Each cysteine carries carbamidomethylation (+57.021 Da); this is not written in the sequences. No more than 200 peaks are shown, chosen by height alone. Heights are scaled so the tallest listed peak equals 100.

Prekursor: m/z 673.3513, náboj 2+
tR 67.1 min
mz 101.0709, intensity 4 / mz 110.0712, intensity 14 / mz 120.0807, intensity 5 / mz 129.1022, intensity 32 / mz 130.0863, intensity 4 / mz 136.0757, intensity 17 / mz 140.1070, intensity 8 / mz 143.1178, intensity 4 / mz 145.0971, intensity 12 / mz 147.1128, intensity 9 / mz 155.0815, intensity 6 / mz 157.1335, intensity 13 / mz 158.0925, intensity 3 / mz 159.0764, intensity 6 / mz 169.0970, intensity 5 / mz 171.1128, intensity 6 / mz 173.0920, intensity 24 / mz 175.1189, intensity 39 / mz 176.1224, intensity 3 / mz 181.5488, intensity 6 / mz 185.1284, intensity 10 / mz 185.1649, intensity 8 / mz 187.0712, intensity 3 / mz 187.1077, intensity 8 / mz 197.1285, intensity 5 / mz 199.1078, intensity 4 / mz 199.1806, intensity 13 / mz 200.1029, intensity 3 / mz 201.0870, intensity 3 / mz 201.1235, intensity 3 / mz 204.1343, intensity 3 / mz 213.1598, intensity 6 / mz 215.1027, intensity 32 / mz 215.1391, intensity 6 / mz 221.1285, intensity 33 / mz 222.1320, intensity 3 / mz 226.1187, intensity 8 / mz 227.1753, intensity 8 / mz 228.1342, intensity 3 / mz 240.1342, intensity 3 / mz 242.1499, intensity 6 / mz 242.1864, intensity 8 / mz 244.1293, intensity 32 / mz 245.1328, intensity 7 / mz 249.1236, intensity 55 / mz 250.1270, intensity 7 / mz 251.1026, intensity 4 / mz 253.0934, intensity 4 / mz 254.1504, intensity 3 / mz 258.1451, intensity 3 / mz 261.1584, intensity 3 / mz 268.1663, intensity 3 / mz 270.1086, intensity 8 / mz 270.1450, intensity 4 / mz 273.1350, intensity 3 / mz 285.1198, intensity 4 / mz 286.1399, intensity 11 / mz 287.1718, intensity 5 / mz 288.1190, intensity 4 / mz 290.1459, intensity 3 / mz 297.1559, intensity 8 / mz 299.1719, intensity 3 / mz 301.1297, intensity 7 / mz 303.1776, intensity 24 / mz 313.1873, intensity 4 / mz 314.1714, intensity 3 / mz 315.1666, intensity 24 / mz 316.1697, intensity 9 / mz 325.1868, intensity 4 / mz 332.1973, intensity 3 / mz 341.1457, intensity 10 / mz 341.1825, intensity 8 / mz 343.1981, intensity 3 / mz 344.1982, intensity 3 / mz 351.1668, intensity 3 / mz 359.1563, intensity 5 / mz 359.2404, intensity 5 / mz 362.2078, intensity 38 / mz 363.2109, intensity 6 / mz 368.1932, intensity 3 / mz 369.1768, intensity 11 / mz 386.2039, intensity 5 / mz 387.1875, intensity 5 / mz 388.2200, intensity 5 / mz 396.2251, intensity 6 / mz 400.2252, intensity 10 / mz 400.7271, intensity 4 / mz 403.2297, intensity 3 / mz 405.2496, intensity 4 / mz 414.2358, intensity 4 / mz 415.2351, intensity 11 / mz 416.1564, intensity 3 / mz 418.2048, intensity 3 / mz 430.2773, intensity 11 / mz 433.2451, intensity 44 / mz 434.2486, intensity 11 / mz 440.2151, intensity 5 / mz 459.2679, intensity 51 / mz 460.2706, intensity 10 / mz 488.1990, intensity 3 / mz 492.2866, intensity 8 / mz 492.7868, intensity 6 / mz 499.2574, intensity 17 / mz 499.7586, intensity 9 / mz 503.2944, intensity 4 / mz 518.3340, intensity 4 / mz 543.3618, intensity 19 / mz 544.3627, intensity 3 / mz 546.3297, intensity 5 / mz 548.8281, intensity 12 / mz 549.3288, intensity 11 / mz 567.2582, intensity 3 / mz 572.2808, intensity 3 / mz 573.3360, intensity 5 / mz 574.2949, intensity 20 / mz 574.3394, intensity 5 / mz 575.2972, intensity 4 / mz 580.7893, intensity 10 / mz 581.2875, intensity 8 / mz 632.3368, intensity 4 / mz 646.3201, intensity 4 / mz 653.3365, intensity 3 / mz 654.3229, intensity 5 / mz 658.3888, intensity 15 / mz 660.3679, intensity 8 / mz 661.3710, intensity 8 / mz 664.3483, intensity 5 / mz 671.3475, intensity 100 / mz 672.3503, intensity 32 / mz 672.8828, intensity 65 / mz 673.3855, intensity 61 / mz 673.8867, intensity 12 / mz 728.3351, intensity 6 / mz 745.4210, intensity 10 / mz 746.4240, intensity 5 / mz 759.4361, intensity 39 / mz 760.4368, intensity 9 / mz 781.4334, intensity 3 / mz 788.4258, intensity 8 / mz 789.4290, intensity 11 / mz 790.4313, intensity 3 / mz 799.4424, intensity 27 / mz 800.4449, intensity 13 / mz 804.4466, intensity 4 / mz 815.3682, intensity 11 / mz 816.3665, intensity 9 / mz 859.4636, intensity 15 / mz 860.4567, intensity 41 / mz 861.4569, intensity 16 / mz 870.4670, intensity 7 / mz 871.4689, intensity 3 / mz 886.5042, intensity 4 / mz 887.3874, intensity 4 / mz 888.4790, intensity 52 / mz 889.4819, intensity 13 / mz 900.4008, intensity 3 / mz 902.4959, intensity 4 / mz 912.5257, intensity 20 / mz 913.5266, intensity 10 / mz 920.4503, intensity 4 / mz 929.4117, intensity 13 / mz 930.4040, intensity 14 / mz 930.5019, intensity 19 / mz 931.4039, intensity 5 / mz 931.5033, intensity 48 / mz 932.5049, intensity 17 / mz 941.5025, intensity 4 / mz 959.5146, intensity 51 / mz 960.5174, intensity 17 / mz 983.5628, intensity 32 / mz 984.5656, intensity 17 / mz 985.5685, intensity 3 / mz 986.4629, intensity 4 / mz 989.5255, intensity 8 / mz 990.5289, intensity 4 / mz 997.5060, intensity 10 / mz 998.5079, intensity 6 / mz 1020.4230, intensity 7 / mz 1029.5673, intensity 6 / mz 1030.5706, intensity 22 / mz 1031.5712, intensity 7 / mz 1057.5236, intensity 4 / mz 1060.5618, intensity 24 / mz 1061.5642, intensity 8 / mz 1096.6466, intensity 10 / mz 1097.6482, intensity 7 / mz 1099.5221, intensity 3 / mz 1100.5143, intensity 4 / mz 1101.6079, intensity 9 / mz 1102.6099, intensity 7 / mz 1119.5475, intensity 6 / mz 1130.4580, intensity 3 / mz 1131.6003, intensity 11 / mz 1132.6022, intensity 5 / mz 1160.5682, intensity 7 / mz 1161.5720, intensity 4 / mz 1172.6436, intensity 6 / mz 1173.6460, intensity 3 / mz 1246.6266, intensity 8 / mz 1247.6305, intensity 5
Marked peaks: 175.1189 y_1, 359.2404 y_2, 430.2773 y_3, 543.3618 y_4, 658.3888 y_5, 759.4361 y_6, 888.4790 y_7, 959.5146 y_8, 1060.5618 y_9, 1131.6003 y_10, 1246.6266 y_11, 215.1027 b_2, 286.1399 b_3, 387.1875 b_4, 158.0925 y_1-NH3, 870.4670 y_7-H2O, 941.5025 y_8-H2O, 369.1768 b_4-H2O, 440.2151 b_5-H2O, 187.1077 a_2, 258.1451 a_3, 664.3483 p-H2O++, 226.1187 internal ATA-H2O, 244.1293 internal ATA, 270.1086 internal DAT-H2O, 288.1190 internal DAT, 359.1563 internal DATA, 176.1224 y_1 isotope, 245.1328 internal ATA isotope, 544.3627 y_4 isotope, 760.4368 y_6 isotope, 871.4689 y_7-H2O isotope, 889.4819 y_7 isotope, 960.5174 y_8 isotope, 1061.5642 y_9 isotope, 1132.6022 y_10 isotope, 1247.6305 y_11 isotope
Proposed peptides:
1. VDATAETDLAK[Propionyl]R: 0.90
Modified residues: propionylation on K11; Elemental formula: C56H96N16O22; Backbone bonds with an ion: 11 of 11; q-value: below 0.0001; From protein: Protein disulfide-isomerase A4 (PDIA4, P13667); Location: 235-246; Precursor neutral mass: 1344.688 Da

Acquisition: Species in the dataset: Escherichia coli and Homo sapiens. Digestion enzyme: trypsin. Measured on Orbitrap Eclipse (HCD).